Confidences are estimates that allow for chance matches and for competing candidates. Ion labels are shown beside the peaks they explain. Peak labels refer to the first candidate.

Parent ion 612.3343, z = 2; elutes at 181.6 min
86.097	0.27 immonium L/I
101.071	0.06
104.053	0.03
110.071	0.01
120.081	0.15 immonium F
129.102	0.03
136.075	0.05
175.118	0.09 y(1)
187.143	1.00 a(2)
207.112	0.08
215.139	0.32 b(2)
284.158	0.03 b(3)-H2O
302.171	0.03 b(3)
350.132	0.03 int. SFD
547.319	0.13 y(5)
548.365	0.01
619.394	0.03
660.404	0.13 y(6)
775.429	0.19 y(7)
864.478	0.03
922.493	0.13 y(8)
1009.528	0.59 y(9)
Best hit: TLSFDLSSVVR (0.99)
Molecular formula: C54H90N14O18
Calculated mass: 1222.6558 Da
Bond coverage: 6 of 10
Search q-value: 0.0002
Protein: aconitate hydratase (acnA-II, Q88KF4)
Protein positions: 350-360
Taxon: Pseudomonas putida
Precursor neutral mass: 1222.654 Da
Stretches of unproven order: T1-L2, S7-V10

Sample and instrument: This sample is of Pseudomonas putida KT2440 origin. The sample: strain: PaW85 (KT2440 isogenic); material: whole cells; genotype: wild type; medium: M9 glucose + casamino acids; time: mid-log phase. Protease: trypsin. Run on LTQ Orbitrap XL.